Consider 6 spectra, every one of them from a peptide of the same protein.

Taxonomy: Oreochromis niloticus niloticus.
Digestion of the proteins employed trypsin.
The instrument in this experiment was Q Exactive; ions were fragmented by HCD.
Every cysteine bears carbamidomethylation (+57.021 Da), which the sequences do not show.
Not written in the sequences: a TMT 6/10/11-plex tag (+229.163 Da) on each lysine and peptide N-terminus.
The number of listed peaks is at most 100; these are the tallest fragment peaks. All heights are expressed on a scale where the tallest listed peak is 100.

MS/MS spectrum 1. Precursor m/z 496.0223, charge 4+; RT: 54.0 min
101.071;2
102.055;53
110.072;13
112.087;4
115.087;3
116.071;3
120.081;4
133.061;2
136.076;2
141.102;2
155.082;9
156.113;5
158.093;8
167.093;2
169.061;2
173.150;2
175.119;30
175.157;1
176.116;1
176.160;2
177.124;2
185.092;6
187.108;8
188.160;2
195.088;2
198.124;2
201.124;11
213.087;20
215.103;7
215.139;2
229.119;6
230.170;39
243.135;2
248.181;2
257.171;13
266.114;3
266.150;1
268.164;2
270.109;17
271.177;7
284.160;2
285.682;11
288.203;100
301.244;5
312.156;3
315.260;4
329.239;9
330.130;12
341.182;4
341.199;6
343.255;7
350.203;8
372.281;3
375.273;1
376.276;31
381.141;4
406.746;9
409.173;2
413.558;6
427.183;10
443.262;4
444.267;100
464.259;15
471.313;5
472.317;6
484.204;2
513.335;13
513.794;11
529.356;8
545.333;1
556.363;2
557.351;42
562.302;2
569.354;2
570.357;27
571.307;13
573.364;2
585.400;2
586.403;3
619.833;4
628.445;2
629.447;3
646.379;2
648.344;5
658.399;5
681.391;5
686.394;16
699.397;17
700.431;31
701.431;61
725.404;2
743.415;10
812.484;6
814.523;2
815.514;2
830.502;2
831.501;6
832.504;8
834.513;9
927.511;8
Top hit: VDIEGPDVDIEGHK 0.99
Explained peaks: {"102.055": "E immonium", "110.072": "H immonium", "155.082": "int(GP)", "167.093": "int(GH-CO)", "185.092": "int(PD-CO)", "187.108": "int(DV-CO)", "195.088": "int(GH)", "201.124": "int(DI-CO)", "213.087": "int(PD)", "215.103": "int(DV)", "215.139": "int(IE-CO)", "229.119": "int(DI)", "230.170": "whole tag", "243.135": "int(IE)", "257.171": "y2 2+", "270.109": "int(GPD)", "285.682": "y3 2+", "301.244": "a1", "312.156": "int(PDV)", "329.239": "b1", "330.130": "int(DVD)", "341.199": "y4-H2O 2+", "350.203": "y4 2+", "376.276": "y1", "406.746": "y5 2+", "413.558": "y9 3+", "427.183": "int(PDVD)", "444.267": "b2", "464.259": "y6 2+", "513.335": "y2", "513.794": "y7 2+", "529.356": "a3", "557.351": "b3", "562.302": "y8-H2O 2+", "570.357": "y3", "571.307": "y8 2+", "619.833": "y9 2+", "648.344": "y10 2+", "658.399": "a4", "681.391": "y4-H2O", "686.394": "b4", "699.397": "y4", "725.404": "b5-H2O", "743.415": "b5", "812.484": "y5", "927.511": "y6"}

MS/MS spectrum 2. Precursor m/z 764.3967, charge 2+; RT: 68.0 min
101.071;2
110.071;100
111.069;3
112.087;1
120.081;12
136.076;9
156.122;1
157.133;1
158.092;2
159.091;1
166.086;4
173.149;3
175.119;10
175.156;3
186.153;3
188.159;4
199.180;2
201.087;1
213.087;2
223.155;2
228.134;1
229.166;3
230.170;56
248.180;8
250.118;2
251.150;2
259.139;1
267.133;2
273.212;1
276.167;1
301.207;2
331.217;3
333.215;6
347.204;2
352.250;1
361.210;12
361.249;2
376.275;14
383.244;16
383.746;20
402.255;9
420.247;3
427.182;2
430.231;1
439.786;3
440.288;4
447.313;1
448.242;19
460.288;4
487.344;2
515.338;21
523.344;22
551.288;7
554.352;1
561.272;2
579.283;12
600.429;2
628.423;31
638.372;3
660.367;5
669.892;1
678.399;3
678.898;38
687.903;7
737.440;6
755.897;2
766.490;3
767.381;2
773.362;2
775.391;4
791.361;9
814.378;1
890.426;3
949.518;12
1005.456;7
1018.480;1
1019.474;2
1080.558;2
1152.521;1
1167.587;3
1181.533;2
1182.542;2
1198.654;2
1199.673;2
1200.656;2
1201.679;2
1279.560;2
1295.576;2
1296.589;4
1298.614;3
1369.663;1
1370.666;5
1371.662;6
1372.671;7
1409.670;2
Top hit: MSMPDVDFK 0.99
Explained peaks: {"120.081": "F immonium", "230.170": "whole tag", "333.215": "a1", "361.210": "b1", "376.275": "y1", "420.247": "a2", "427.182": "int(PDVD)", "430.231": "b2-H2O", "448.242": "b2", "523.344": "y2", "551.288": "a3", "561.272": "b3-H2O", "579.283": "b3", "638.372": "y3", "737.440": "y4", "791.361": "b5", "890.426": "b6", "949.518": "y6", "1005.456": "b7", "1080.558": "y7", "1152.521": "b8", "1167.587": "y8"}

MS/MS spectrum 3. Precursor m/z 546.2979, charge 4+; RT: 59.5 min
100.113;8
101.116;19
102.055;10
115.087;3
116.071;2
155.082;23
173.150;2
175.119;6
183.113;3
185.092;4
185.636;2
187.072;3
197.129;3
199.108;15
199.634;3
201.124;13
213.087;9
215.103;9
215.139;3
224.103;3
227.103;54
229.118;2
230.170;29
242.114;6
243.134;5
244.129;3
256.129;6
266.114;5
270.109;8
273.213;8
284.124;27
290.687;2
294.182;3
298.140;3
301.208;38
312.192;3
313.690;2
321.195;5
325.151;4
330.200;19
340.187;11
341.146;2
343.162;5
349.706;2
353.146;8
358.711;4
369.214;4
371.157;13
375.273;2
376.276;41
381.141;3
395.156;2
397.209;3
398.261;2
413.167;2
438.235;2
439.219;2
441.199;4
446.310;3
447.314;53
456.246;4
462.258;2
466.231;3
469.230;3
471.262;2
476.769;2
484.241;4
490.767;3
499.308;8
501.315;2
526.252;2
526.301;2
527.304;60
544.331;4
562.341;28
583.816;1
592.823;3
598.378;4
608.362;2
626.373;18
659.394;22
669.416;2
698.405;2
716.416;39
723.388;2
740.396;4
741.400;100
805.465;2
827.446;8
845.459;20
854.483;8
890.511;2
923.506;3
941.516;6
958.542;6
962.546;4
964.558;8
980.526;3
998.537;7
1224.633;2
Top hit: APEVDISGPEIEGPDAK 0.99
Explained peaks: {"102.055": "E immonium", "155.082": "int(GP)", "183.113": "int(IS-H2O)", "185.092": "int(PD-CO)", "187.072": "int(EG)", "199.108": "int(PE-CO)", "201.124": "int(IS)", "213.087": "int(PD)", "215.103": "int(VD)", "215.139": "int(EI-CO)", "224.103": "int(SGP-H2O)", "227.103": "int(PE)", "229.118": "int(EV)", "230.170": "whole tag", "242.114": "int(SGP)", "243.134": "int(EI)", "266.114": "int(GPE-H2O)", "270.109": "int(GPD)", "273.213": "a1", "284.124": "int(GPE)", "301.208": "b1", "321.195": "y4-H2O 2+", "330.200": "y4 2+", "340.187": "int(PEI)", "341.146": "int(GPDA)", "349.706": "y5-H2O 2+", "358.711": "y5 2+", "371.157": "int(SGPE)", "376.276": "y1", "397.209": "int(GPEI)", "398.261": "b2", "441.199": "int(PEVD)", "447.314": "y2", "469.230": "int(PEIE)", "471.262": "y7-NH3 2+", "499.308": "a3", "526.252": "int(PEIEG)", "527.304": "b3", "544.331": "y3-H2O", "562.341": "y3", "583.816": "y9-H2O 2+", "592.823": "y9 2+", "598.378": "a4", "608.362": "b4-H2O", "626.373": "b4", "659.394": "y4", "698.405": "y5-H2O", "716.416": "y5", "723.388": "b5-H2O", "741.400": "b5", "827.446": "y6-H2O", "845.459": "y6", "854.483": "b6", "923.506": "b7-H2O", "941.516": "b7", "958.542": "y7", "980.526": "b8-H2O", "998.537": "b8", "1224.633": "b10"}

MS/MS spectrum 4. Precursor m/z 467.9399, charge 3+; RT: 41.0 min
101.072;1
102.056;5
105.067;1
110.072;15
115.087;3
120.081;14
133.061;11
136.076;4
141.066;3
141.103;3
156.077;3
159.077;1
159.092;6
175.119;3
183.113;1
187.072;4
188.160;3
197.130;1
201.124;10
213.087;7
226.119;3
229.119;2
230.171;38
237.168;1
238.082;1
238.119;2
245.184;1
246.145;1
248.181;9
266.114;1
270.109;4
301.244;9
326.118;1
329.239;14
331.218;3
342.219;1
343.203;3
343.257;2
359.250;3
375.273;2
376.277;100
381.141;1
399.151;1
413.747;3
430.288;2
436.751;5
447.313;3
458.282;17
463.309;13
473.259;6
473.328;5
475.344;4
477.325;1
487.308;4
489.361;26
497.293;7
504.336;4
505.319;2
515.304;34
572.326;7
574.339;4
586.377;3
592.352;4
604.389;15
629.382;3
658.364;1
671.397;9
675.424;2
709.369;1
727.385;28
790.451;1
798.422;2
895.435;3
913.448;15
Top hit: VEGPDADIK 0.99
Explained peaks: {"102.056": "E immonium", "159.077": "int(EG-CO)", "187.072": "int(EG)", "201.124": "int(DI-CO)", "213.087": "int(PD)", "229.119": "int(DI)", "230.171": "whole tag", "245.184": "y2 2+", "270.109": "int(GPD)", "301.244": "a1", "329.239": "b1", "359.250": "y1-NH3", "376.277": "y1", "399.151": "int(EGPD)", "430.288": "a2", "458.282": "b2", "487.308": "a3", "489.361": "y2", "497.293": "b3-H2O", "515.304": "b3", "586.377": "y3-H2O", "604.389": "y3", "675.424": "y4", "709.369": "b5-H2O", "727.385": "b5", "790.451": "y5", "798.422": "b6", "895.435": "b7-H2O", "913.448": "b7"}

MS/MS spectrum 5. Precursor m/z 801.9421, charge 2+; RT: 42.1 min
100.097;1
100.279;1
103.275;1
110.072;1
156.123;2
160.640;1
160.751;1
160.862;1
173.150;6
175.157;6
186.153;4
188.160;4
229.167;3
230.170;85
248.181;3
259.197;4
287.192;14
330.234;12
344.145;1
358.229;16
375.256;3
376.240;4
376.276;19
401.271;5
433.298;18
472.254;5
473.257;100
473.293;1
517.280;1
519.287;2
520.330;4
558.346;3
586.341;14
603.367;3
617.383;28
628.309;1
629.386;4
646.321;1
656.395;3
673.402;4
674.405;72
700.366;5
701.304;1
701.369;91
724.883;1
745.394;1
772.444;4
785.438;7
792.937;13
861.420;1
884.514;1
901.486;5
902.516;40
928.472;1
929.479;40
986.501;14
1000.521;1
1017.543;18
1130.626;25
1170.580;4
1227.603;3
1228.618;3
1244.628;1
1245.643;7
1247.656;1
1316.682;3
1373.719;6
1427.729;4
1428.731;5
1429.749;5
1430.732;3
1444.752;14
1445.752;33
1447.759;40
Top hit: GADIDVEGPSGK 0.99
Explained peaks: {"230.170": "whole tag", "259.197": "a1", "287.192": "b1", "330.234": "a2", "344.145": "int(DID)", "358.229": "b2", "376.276": "y1", "433.298": "y2", "473.257": "b3", "520.330": "y3", "558.346": "a4", "586.341": "b4", "617.383": "y4", "656.395": "y5-H2O", "674.405": "y5", "701.369": "b5", "785.438": "y6-H2O", "792.937": "precursor-H2O 2+", "901.486": "a7", "902.516": "y7", "929.479": "b7", "986.501": "b8", "1000.521": "y8-NH3", "1017.543": "y8", "1130.626": "y9", "1170.580": "b10", "1227.603": "b11", "1228.618": "y10-NH3", "1316.682": "y11"}

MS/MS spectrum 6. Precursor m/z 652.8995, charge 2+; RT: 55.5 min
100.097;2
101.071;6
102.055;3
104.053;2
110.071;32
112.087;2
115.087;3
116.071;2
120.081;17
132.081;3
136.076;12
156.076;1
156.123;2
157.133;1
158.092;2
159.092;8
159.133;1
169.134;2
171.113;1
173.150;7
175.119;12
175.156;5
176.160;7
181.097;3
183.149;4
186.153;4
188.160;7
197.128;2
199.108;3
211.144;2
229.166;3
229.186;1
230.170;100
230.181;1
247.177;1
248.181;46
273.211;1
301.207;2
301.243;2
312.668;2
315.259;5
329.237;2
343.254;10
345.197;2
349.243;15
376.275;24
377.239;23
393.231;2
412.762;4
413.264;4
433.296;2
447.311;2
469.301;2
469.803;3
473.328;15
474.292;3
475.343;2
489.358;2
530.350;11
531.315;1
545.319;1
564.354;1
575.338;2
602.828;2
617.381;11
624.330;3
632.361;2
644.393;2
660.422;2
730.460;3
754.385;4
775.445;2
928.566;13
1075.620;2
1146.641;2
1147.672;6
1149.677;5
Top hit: FPTISGPK 0.99
Explained peaks: {"120.081": "F immonium", "230.170": "whole tag", "349.243": "a1", "376.275": "y1", "377.239": "b1", "473.328": "y2", "474.292": "b2", "530.350": "y3", "575.338": "b3", "617.381": "y4", "644.393": "precursor-NH3 2+", "730.460": "y5", "928.566": "y7"}

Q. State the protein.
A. AHNAK nucleoprotein (AHNAK, A0A669F3B5).